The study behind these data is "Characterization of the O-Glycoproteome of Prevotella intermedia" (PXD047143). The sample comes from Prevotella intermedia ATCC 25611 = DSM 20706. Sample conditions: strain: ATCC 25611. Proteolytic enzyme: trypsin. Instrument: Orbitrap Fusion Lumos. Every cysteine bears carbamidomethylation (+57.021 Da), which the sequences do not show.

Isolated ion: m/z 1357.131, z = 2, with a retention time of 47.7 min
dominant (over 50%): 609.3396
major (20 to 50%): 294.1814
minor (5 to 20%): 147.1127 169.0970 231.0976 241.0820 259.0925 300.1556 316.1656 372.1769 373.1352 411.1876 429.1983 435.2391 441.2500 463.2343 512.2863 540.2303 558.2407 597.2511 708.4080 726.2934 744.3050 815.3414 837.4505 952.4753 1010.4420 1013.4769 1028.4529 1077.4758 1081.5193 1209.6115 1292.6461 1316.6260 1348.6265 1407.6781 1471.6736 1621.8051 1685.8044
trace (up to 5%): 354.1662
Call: [+42.0106]-SELGEGEANVTLDM[+15.9949]KEDEVPAFFK
Probability: 85%
Matched intensity: 94% | Cleavages seen: 18 of 23 | Residues the ladder does not order: S1-E2, G6-E7, N9-V10, T11-L12, D13-M14
Interpreted peaks: 147.11 y1; 169.10 internal PA; 231.10 a2; 241.08 b2-H2O; 259.09 b2; 294.18 y2; 300.16 internal ELG; 316.17 internal PAF; 354.17 b3-H2O; 372.18 b3; 373.14 internal GEGE; 411.19 b4-H2O; 429.20 b4; 441.25 y3; 463.23 internal PAFF; 512.29 y4; 540.23 b5-H2O; 558.24 b5; 597.25 b6-H2O; 609.34 y5; 708.41 y6; 726.29 b7-H2O; 744.31 b7; 815.34 b8; 837.45 y7; 952.48 y8; 1010.44 b10-H2O; 1028.45 b10; 1081.52 y9; 1209.61 y10; 1292.65 y11-CH4SO; 1348.63 parent-NH3(2+); 1407.68 y12-CH4SO; 1471.67 y12; 1621.81 y14-CH4SO; 1685.80 y14